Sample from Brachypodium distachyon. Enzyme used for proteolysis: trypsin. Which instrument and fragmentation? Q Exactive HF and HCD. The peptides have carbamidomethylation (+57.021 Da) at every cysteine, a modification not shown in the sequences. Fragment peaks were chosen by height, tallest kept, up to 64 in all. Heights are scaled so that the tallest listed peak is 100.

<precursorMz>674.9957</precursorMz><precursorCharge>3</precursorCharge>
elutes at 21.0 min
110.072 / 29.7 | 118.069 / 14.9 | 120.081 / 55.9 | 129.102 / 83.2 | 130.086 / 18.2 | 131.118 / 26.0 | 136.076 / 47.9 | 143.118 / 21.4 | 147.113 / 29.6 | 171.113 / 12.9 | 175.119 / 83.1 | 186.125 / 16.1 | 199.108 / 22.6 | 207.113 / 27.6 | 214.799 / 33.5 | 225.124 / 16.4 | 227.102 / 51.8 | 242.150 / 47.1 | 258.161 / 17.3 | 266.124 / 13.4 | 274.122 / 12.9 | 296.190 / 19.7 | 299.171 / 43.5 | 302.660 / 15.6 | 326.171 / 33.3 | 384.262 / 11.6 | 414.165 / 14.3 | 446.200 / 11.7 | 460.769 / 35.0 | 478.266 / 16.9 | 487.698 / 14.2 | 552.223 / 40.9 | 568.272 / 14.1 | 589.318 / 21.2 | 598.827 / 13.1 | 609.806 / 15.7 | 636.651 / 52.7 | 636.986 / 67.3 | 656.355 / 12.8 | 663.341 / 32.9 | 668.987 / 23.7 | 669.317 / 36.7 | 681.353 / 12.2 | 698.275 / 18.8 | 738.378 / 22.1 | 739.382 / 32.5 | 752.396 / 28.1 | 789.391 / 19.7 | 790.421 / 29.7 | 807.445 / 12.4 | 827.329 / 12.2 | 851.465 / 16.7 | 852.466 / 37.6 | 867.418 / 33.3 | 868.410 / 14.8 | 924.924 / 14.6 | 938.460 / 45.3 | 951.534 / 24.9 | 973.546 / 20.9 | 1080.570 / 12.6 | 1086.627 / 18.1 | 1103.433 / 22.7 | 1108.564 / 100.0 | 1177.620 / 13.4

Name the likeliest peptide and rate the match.
DSSRHDEFEISEFLRR (high, 99%)

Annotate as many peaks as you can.
ion	m/z
y1	175.12
y4^2	296.19
y6	807.45
y7^2	460.77
y9^2	598.83
y10^2	663.34
y12^2	789.39
y15^3	636.65
b4	446.20
b6	698.28
b7	827.33
b7^2	414.17
b8^2	487.70
b9	1103.43
b9^2	552.22
b15^2	924.92
y6-17	790.42
precursor-18^3	668.99
precursor-17^3	669.32
immonium H	110.07
immonium F	120.08
y15^3 iso1	636.99